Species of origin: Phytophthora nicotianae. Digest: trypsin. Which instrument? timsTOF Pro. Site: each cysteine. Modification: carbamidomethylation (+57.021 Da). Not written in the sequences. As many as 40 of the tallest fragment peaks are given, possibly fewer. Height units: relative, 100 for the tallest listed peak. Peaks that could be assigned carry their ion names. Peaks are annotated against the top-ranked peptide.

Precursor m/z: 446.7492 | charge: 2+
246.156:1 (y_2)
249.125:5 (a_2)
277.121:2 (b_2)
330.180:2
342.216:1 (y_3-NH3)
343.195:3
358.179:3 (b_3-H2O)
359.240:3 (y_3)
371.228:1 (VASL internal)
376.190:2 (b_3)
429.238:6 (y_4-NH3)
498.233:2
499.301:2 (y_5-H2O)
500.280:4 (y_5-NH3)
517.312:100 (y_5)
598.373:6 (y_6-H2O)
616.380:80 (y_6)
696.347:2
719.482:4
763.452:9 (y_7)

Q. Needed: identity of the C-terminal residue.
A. Arginine [R].

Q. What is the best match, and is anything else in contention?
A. EFVASLAR (prob. 0.99)

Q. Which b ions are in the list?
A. b2 and b3.

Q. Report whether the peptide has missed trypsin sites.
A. It has none.